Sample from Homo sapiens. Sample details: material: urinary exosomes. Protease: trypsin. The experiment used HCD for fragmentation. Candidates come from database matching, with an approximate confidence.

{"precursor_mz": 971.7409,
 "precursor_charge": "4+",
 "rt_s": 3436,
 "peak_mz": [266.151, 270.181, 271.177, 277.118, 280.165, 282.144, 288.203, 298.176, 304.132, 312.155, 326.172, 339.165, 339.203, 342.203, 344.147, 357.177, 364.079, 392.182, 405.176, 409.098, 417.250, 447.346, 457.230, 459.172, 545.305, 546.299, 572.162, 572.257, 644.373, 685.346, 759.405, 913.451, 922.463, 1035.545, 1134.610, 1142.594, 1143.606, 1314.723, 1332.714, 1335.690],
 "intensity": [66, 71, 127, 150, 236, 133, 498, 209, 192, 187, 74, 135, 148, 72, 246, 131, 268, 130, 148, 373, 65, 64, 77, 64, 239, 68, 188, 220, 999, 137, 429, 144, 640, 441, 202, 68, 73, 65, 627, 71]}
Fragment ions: 270.181 (internal IVG), 271.177 (y(2)-NH3), 277.118 (internal FE), 280.165 (internal PTV-H2O), 288.203 (y(2)), 298.176 (internal PTV), 304.132 (internal VGM(+15.99)), 339.165 (internal EQV-H2O), 342.203 (b(3)), 344.147 (internal IDD), 357.177 (internal EQV), 392.182 (internal LYD), 405.176 (internal FEQ), 417.250 (y(3)), 457.230 (b(4)), 545.305 (y(4)), 572.257 (b(5)), 644.373 (y(5)), 685.346 (b(6)), 759.405 (y(6)), 922.463 (y(7)), 1035.545 (y(8)), 1134.610 (y(9)), 1142.594 (b(10)), 1143.606 (b(10) iso1), 1332.714 (y(11))
Peptide call: DLIDDLKSELSGNFEQVIVGM(+15.99)MTPTVLYDVQELR - 0.50 / DLIDDLKSELSGNFEQVIVGMM(+15.99)TPTVLYDVQELR - 0.40
From protein: Annexin A4 (ANXA4, P09525) | Residues: 63-96 | Protein's organism: Homo sapiens | Precursor neutral mass: 3882.934 Da